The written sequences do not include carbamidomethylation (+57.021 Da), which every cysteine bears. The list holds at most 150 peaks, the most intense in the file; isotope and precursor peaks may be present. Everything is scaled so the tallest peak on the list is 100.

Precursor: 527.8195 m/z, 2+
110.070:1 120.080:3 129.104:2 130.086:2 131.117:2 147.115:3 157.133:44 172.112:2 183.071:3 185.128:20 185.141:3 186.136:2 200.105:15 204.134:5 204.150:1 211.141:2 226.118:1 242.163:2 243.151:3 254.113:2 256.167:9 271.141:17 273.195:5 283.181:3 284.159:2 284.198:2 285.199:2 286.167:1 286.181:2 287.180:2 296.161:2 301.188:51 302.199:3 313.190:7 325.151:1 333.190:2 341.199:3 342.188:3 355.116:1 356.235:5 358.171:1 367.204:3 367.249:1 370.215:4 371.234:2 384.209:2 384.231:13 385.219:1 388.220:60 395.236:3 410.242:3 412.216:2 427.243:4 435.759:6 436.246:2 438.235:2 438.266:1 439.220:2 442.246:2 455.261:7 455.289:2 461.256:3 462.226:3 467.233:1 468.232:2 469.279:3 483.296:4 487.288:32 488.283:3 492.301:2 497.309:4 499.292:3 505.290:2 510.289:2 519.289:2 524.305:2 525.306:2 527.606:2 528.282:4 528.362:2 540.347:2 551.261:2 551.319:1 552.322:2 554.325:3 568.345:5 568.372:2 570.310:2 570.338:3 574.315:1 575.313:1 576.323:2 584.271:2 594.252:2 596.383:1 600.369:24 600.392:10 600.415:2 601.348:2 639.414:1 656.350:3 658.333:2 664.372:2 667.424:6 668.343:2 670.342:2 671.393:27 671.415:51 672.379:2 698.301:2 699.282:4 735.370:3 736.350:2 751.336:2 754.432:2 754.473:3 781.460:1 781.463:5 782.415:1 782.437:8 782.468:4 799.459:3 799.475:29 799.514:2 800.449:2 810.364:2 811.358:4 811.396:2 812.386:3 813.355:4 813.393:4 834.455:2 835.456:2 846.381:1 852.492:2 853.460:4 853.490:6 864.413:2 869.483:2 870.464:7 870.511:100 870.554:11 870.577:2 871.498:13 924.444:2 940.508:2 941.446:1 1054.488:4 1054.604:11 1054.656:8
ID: AIAQAIVSPGK
Certainty: 99%
Formula: C47H83N13O14
Calculated mass: 1053.6182 Da
Mass error: +5.9 ppm
Matched intensity: 64%
Cleavages seen: 10 of 10
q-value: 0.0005
Protein: Fructose-bisphosphate aldolase (A0A0K0DWR6)
Stretches of unproven order: none
Peak identities:
| m/z | ion |
|---|---|
| 129.104 | y1-H2O |
| 130.086 | y1-NH3 |
| 147.115 | y1 |
| 157.133 | a2 |
| 185.128 | b2 |
| 200.105 | internal-AQ |
| 204.134 | y2 |
| 256.167 | b3 |
| 271.141 | internal-AQA |
| 284.159 | y3-NH3 |
| 284.198 | internal-AIV |
| 301.188 | y3 |
| 313.190 | internal-IAQ |
| 367.204 | b4-NH3 |
| 370.215 | y4-H2O |
| 384.231 | b4 |
| 388.220 | y4 |
| 427.243 | y9-NH3++ |
| 435.759 | y9++ |
| 438.235 | b5-NH3 |
| 455.261 | b5 |
| 469.279 | y5-H2O |
| 483.296 | y10-H2O++ |
| 487.288 | y5 |
| 492.301 | y10++ |
| 551.319 | b6-NH3 |
| 568.345 | b6 |
| 600.369 | y6 |
| 667.424 | b7 |
| 671.415 | y7 |
| 754.432 | b8 |
| 781.463 | y8-H2O |
| 782.437 | y8-NH3 |
| 782.468 | y8-H2O isotope |
| 799.475 | y8 |
| 852.492 | y9-H2O |
| 853.490 | y9-NH3 |
| 870.511 | y9 |

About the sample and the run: Source species: Strongyloides stercoralis. The study characterises the proteome of Strongyloides stercoralis infective third-stage larvae (iL3) cultured from the stool of an infected person. Identified proteins were annotated by GO and InterPro terms and screened for low homology and predicted B-cell epitopes to propose serodiagnostic candidates. There is no comparison between conditions. Experimental condition: material: infective third-stage larvae (iL3); time: 3 days agar plate culture; extract: RapiGest SF in TEAB lysate, tryptic digest. The proteins underwent trypsin digestion. Spectra were acquired on TripleTOF 5600.